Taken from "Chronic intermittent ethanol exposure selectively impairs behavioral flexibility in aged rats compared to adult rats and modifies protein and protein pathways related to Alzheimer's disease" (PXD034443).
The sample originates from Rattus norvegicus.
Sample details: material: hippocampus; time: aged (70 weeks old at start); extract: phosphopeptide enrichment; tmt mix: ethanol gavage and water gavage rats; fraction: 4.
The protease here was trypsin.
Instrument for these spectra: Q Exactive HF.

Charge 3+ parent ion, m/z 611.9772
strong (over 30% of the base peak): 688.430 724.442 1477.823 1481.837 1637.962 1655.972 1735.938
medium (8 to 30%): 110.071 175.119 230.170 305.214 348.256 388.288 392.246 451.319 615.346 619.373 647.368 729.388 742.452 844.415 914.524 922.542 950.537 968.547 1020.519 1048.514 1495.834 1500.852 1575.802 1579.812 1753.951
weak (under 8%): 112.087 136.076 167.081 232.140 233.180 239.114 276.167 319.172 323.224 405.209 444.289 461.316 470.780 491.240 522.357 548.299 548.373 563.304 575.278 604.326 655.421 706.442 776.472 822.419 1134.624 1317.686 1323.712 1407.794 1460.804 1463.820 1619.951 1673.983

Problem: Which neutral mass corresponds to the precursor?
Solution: The expression (m/z − 1.00728) × 3 evaluates to 1832.910 Da.

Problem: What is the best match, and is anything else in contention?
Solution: [+304.2071]-RPPS[+79.9663]PEPS[+79.9663]AK[+304.2071]
Estimated probability: 99%

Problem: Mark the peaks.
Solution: R-17 immonium at 112.087, tag ion at 305.214, y1 at 451.319, b1 at 461.316, y2 at 522.357, b3 at 655.421, y4-98 at 688.430, b4-98 at 724.442, b4 at 822.419, y6-98 at 914.524, b6-98 at 950.537, a6 at 1020.519, b6 at 1048.514

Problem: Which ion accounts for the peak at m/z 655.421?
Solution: The peak at m/z 655.421 is the ion b3, which here means the first 3 residues (RPP), charge 1+.